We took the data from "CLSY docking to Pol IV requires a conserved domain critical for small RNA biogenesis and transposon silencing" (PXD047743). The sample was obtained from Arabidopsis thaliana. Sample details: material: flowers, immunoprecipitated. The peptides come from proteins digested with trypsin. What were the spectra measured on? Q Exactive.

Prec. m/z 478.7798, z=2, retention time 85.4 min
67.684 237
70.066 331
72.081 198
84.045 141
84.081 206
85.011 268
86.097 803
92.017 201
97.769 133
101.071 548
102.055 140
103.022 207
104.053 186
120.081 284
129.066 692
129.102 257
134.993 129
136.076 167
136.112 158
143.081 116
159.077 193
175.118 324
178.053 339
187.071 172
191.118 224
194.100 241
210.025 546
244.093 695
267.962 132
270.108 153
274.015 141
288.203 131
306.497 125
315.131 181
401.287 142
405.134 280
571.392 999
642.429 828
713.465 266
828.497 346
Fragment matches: 86.10 is L/I immonium, 101.07 is a(2), 129.07 is b(2), 143.08 is internal AA, 159.08 is internal AD-CO, 175.12 is y(1), 187.07 is internal AD, 244.09 is b(3), 288.20 is y(2), 315.13 is b(4), 401.29 is y(3), 571.39 is y(5), 642.43 is y(6), 713.47 is y(7), 828.50 is y(8)
Best candidate: GADAAGLLLR (confident, 99%)
PTMs: none | Molecular formula: C41H73N13O13 | Error: -0.0 ppm | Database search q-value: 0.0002 | Observed mass: 955.545 Da